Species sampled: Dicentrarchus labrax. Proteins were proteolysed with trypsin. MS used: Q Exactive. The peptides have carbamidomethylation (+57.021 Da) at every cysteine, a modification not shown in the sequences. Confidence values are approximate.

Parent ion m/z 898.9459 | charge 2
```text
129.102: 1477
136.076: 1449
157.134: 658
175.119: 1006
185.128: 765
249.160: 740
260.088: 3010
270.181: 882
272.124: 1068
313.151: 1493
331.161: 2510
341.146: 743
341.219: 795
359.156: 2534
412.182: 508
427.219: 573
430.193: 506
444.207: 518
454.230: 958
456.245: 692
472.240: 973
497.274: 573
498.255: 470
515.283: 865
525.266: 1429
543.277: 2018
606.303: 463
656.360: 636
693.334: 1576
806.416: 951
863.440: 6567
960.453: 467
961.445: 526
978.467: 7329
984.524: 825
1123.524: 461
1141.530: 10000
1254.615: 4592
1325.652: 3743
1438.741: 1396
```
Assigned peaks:
175.119: y1 +R
606.303: y5
693.334: y6 +S
806.416: y7 +L
863.440: y8 +G
978.467: y9 +N(+0.98)
1141.530: y10 +Y
1254.615: y11 +L
1325.652: y12 +A
1438.741: y13 +L
260.088: b3 +SDG
359.156: b4 +V
472.240: b5 +L
543.277: b6 +A
656.360: b7 +L
960.453: y9-H2O
961.445: y9-NH3
1123.524: y10-H2O
341.146: b4-H2O
454.230: b5-H2O
525.266: b6-H2O
331.161: a4
515.283: a6
157.134: LA-CO internal
185.128: LA internal
270.181: GVL internal
272.124: DGV internal
341.219: GVLA internal
136.076: imm Y
Best hit: SDGVLALYN(+0.98)GLSASLCR [0.99]
Molecular formula: C76H125N21O27S
Error: -0.1 ppm
Matched intensity: 88%
Bonds covered: 11 of 16
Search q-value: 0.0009
Protein match: Mitochondrial dicarboxylate carrier (slc25a10b, A0A8P4GS38)
Position in protein: 53-69
Organism: Dicentrarchus labrax
Precursor neutral mass: 1795.877 Da
Order taken from the database: S1-G3, A13-C16